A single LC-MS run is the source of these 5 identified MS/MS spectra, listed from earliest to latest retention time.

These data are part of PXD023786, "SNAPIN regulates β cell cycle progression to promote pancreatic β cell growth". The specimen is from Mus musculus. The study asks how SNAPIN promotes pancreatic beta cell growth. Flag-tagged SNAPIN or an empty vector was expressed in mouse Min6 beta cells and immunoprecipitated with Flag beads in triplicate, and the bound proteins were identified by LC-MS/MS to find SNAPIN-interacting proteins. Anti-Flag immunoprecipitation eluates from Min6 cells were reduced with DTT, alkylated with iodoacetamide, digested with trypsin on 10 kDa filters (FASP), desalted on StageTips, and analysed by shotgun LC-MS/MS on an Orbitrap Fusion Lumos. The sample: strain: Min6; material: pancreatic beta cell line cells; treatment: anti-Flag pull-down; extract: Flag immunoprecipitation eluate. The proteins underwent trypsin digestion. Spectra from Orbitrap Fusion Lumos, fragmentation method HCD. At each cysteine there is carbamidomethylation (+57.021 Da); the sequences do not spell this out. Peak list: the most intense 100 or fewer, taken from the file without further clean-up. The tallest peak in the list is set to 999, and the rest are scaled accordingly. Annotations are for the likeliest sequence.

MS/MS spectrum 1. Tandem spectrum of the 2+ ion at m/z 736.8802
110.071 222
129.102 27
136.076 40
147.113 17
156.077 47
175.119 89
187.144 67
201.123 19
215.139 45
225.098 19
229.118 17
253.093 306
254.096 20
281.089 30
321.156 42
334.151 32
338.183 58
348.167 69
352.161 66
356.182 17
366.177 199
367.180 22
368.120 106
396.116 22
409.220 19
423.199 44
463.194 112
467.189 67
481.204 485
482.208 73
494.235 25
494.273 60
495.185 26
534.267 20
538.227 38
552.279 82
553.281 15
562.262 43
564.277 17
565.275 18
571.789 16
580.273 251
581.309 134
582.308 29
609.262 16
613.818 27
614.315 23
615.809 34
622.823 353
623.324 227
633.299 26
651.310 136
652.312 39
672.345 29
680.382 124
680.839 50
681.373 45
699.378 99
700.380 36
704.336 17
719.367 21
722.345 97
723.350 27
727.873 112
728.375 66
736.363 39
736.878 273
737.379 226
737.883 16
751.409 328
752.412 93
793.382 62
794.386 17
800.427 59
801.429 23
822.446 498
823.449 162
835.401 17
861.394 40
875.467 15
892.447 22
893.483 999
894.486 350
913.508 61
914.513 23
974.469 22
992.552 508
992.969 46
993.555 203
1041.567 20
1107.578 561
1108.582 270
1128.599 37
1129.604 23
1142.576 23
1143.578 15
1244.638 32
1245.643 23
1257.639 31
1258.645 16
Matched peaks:
y1	175.119
y2	338.183
y4	494.273
y5	581.309
y7	751.409
y8	822.446
y9	893.483
y10	992.552
y11	1107.578
y12	1244.638
y12++	622.823
b2	229.118
b3	366.177
b4	481.204
b5	580.273
b6	651.310
b7	722.345
b8	793.382
b9	892.447
y2-NH3	321.156
y5-NH3	564.277
y9-H2O	875.467
y12-H2O++	613.818
b3-H2O	348.167
b4-H2O	463.194
b5-H2O	562.262
b6-H2O	633.299
b7-H2O	704.336
a2	201.123
a5	552.279
parent-H2O++	727.873
parent++	736.878
DH-CO internal	225.098
DH internal	253.093
HDV internal	352.161
DHD internal	368.120
HDVA internal	423.199
DHDV internal	467.189
imm. H	110.071
imm. Y	136.076
DH internal isotope	254.096
b3 isotope	367.180
b4 isotope	482.208
a5 isotope	553.281
y5 isotope	582.308
y12-H2O++ isotope	614.315
y12++ isotope	623.324
b6 isotope	652.312
b7 isotope	723.350
parent-H2O++ isotope	728.375
parent++ isotope	737.379
parent++ 2nd isotope	737.883
y7 isotope	752.412
b8 isotope	794.386
y8 isotope	823.449
y9 isotope	894.486
y10 isotope	993.555
y11 isotope	1108.582
y12 isotope	1245.643
Likeliest peptide: LDHDVAAAVSGVYR
Estimated probability: 99%
Modified residues: none
Elemental formula: C64H101N19O21
Monoisotopic mass: 1471.7419 Da
Precursor mass error: +2.7 ppm
Source protein: Biogenesis of lysosome-related organelles complex 1 subunit 3 (Bloc1s3, Q5U5M8)

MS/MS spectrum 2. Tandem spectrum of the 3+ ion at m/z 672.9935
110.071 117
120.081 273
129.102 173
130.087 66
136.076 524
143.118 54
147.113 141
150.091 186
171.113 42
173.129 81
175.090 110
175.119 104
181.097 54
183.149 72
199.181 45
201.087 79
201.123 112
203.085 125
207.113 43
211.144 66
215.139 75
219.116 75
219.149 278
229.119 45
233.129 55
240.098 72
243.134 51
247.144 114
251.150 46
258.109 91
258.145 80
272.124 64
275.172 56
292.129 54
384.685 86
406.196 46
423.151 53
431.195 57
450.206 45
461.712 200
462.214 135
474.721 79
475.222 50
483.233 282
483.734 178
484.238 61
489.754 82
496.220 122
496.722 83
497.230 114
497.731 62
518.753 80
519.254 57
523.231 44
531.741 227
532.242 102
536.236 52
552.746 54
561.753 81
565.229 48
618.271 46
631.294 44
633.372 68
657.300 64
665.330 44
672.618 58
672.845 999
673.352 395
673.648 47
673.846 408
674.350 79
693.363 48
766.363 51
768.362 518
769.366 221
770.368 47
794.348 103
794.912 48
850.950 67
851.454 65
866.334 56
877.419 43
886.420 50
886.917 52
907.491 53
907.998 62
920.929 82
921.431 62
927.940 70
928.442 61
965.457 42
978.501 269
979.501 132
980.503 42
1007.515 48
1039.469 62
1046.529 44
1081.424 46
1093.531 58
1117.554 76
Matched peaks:
y1	147.113
y7	768.362
y7++	384.685
y9	978.501
y9++	489.754
y10	1093.531
b2	247.144
b9	1039.469
y1-H2O	129.102
y1-NH3	130.087
y2-H2O	258.145
a2	219.149
GSYD internal	423.151
imm. H	110.071
imm. F	120.081
imm. Y	136.076
y7 isotope	769.366
y7 2nd isotope	770.368
y9 isotope	979.501
y9 2nd isotope	980.503
Likeliest peptide: FVEQLGSYDPLPNSHGEK
Estimated probability: 90%
Modified residues: none
Elemental formula: C90H133N23O30
Monoisotopic mass: 2015.9589 Da
Precursor mass error: -0.1 ppm
Source protein: Small ribosomal subunit protein bS16m (Mrps16, Q9CPX7)

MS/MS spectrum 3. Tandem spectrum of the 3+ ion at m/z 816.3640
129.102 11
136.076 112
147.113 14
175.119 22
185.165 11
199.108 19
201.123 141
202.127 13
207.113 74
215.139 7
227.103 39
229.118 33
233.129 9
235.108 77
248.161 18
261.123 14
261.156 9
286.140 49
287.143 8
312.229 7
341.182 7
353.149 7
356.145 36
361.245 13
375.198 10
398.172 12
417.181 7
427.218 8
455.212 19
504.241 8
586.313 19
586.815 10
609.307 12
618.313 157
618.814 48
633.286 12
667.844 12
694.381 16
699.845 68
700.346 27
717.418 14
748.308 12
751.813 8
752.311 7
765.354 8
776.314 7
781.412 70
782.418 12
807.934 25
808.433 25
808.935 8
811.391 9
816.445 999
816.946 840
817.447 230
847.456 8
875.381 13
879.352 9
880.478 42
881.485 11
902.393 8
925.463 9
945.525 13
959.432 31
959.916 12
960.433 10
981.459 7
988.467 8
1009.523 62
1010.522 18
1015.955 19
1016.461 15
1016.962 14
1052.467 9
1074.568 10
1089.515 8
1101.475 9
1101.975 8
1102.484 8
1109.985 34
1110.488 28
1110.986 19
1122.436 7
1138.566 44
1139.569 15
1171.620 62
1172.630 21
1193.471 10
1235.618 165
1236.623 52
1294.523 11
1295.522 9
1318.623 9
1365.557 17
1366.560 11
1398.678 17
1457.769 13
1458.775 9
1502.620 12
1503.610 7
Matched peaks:
y1	147.113
y2	261.156
y3	375.198
y4	504.241
y5	633.286
y6	748.308
y7	879.352
y9	1122.436
y10	1193.471
y11	1294.523
y12	1365.557
y13	1502.620
y13++	751.813
y16++	902.393
y18++	1015.955
y20++	1109.985
b2	229.118
b3	286.140
b4	417.181
y1-H2O	129.102
y20-NH3++	1101.475
a2	201.123
a2 isotope	202.127
b3 isotope	287.143
y13++ isotope	752.311
y18++ isotope	1016.461
y18++ 2nd isotope	1016.962
y20-NH3++ isotope	1101.975
y20-NH3++ 2nd isotope	1102.484
y20++ isotope	1110.488
y20++ 2nd isotope	1110.986
y11 isotope	1295.522
y12 isotope	1366.560
y13 isotope	1503.610
Likeliest peptide: DIGMLNTSLHATANEMDEENNK
Estimated probability: 99%
Modified residues: none
Elemental formula: C98H159N29O40S2
Monoisotopic mass: 2446.0741 Da
Precursor mass error: -1.6 ppm
Source protein: F-box only protein 30 (Fbxo30, Q8BJL1)
Likely interfering peptide: SFYPEEVSSM[Oxidation]VLTK (2+, m/z 816.89): b2 235.108, y2 248.161, y3 361.245, b3 398.172, y6 694.381, y7 781.412, y8 880.478, y9 1009.523, y10 1138.566, y11 1235.618, y12 1398.678

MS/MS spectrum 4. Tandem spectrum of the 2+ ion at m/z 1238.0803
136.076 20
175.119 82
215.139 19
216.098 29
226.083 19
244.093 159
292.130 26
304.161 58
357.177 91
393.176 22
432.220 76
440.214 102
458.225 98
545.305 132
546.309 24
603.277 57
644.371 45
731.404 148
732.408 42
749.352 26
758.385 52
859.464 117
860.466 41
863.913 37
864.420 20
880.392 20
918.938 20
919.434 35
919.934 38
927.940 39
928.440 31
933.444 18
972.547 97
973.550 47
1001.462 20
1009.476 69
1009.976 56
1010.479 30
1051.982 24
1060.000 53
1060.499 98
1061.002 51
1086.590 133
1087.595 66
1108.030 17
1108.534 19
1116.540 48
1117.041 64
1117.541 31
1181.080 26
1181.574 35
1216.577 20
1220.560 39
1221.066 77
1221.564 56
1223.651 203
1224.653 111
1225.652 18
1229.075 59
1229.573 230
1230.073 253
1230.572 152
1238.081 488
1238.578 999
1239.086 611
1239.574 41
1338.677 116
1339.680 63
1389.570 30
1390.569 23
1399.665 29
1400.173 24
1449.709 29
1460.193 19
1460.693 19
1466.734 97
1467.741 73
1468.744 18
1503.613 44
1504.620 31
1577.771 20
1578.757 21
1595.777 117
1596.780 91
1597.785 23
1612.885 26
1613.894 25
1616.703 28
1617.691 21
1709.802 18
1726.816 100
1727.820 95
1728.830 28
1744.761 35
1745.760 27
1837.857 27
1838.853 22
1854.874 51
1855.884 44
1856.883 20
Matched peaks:
y1	175.119
y2	304.161
y3	432.220
y4	545.305
y5	644.371
y6	731.404
y7	859.464
y8	972.547
y9	1086.590
y10	1223.651
y11	1338.677
y12	1466.734
y13	1595.777
y14	1726.816
y14++	863.913
y15	1854.874
y15++	927.940
y16++	1009.476
y17++	1060.000
y18++	1116.540
b2	244.093
b3	357.177
b4	458.225
b6	749.352
b7	880.392
b11	1389.570
b12	1503.613
b13	1616.703
b14	1744.761
y12-NH3	1449.709
y13-H2O	1577.771
y13-NH3	1578.757
y14-NH3	1709.802
y15-NH3	1837.857
y15-H2O++	918.938
y15-NH3++	919.434
y18-NH3++	1108.030
b2-H2O	226.083
b4-H2O	440.214
b5-H2O	603.277
a2	216.098
parent-H2O++	1229.075
parent-NH3++	1229.573
parent++	1238.081
LT internal	215.139
YQ internal	292.130
TYQ internal	393.176
imm. Y	136.076
y4 isotope	546.309
y6 isotope	732.408
y7 isotope	860.466
y14++ isotope	864.420
y15-NH3++ isotope	919.934
y15++ isotope	928.440
y8 isotope	973.550
y16++ isotope	1009.976
y16++ 2nd isotope	1010.479
y17++ isotope	1060.499
y17++ 2nd isotope	1061.002
y9 isotope	1087.595
y18-NH3++ isotope	1108.534
y18++ isotope	1117.041
y18++ 2nd isotope	1117.541
y10 isotope	1224.653
y10 2nd isotope	1225.652
parent-NH3++ isotope	1230.073
parent-NH3++ 2nd isotope	1230.572
parent++ isotope	1238.578
parent++ 2nd isotope	1239.086
y11 isotope	1339.680
b11 isotope	1390.569
y12 isotope	1467.741
y12 2nd isotope	1468.744
b12 isotope	1504.620
y13 isotope	1596.780
y13 2nd isotope	1597.785
y14 isotope	1727.820
y14 2nd isotope	1728.830
b14 isotope	1745.760
y15-NH3 isotope	1838.853
y15 isotope	1855.884
y15 2nd isotope	1856.883
Likeliest peptide: NELTYQMEQDHNLQSVLQER
Estimated probability: 99%
Modified residues: none
Elemental formula: C103H163N31O38S
Monoisotopic mass: 2474.1496 Da
Precursor mass error: -1.4 ppm
Source protein: ATP-dependent RNA helicase A (Dhx9, O70133)

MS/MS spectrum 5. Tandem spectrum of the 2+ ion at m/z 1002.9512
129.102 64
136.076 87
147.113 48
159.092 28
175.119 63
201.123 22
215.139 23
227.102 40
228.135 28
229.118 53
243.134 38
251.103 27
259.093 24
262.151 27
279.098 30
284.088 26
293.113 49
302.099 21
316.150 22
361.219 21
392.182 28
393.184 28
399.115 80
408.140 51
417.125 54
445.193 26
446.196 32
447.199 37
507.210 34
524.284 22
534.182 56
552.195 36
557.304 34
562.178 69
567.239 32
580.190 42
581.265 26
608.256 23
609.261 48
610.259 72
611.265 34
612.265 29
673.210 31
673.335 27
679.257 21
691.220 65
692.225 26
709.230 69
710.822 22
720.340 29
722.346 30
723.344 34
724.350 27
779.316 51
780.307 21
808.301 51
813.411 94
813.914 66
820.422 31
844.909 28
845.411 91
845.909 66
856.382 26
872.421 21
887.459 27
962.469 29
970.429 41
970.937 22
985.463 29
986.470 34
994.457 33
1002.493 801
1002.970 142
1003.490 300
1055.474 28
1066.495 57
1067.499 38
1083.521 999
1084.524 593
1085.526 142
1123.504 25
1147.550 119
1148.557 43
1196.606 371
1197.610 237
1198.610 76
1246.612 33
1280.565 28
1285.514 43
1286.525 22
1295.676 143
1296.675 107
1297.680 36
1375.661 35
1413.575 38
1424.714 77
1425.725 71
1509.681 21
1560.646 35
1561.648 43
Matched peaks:
y1	175.119
y2	262.151
y3	361.219
y4	524.284
y7	872.421
y8	986.470
y9	1083.521
y10	1196.606
y11	1295.676
y12	1424.714
b3	302.099
b4	417.125
b5	580.190
b6	709.230
b7	808.301
y9-NH3	1066.495
b3-H2O	284.088
b4-H2O	399.115
b5-H2O	562.178
b6-H2O	691.220
a5	552.195
a7	780.307
EV-CO internal	201.123
EV internal	229.118
DY-CO internal	251.103
DY internal	279.098
YE internal	293.113
YEV internal	392.182
DYE internal	408.140
DYEV internal	507.210
imm. Y	136.076
b6-H2O isotope	692.225
y9-NH3 isotope	1067.499
y9 isotope	1084.524
y9 2nd isotope	1085.526
y10 isotope	1197.610
y10 2nd isotope	1198.610
y11 isotope	1296.675
y11 2nd isotope	1297.680
y12 isotope	1425.725
Likeliest peptide: EGDDYEVLPNSNFYVSR at M+1
Estimated probability: 90%
Modified residues: none
Elemental formula: C88H126N22O32
Monoisotopic mass: 2002.8908 Da